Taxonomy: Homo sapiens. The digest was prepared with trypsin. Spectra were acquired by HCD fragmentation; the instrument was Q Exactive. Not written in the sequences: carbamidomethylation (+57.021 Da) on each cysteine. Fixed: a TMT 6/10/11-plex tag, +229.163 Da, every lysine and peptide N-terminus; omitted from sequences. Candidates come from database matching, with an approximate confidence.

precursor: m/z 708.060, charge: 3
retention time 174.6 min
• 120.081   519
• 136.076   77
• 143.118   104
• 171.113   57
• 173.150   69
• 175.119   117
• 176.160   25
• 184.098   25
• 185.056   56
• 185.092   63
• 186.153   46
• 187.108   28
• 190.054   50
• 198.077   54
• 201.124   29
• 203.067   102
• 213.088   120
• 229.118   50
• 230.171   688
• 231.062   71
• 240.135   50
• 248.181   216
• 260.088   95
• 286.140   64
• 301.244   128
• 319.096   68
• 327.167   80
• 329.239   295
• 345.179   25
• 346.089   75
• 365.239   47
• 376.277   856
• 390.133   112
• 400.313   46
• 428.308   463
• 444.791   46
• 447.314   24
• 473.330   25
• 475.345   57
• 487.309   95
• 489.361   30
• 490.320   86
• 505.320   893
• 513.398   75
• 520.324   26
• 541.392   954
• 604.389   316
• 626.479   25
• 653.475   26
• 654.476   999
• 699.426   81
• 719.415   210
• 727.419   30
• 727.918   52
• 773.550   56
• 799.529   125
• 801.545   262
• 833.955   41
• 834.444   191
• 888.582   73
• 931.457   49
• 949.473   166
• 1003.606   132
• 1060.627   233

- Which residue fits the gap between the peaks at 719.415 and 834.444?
  The spacing comes out at 115.029. That corresponds to aspartate (D), residue mass 115.027.

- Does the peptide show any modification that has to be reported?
  None to report.

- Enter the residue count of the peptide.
  15 amino acid residues.

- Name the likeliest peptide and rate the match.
  1) VVLLFSDGLDDDVEK (0.99)

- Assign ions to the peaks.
  120.081,imm. F
143.118,internal GL-CO
171.113,internal GL
185.056,internal SD-H2O
201.124,internal LD-CO
203.067,internal SD
229.118,internal LD
230.171,intact tag
231.062,internal DD
260.088,internal SDG
286.140,internal DGL
301.244,a1
329.239,b1
346.089,internal DDD
376.277,y1
400.313,a2
428.308,b2
487.309,y2-H2O
505.320,y2
513.398,a3
541.392,b3
604.389,y3
626.479,a4
654.476,b4
719.415,y4
773.550,a5
801.545,b5
834.444,y5
888.582,b6
931.457,y6-H2O
949.473,y6
1003.606,b7
1060.627,b8

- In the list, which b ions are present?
  b1, b2, b3, b4, b5, b6, b7 and b8.

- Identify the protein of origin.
  Collagen alpha-6(VI) chain (COL6A6, A6NMZ7), residues 1298 to 1312.

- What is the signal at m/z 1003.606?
  The peak at m/z 1003.606 is b7: the first 7 residues (VVLLFSD), charge 1+.

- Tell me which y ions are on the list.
  y1, y2, y3, y4, y5 and y6.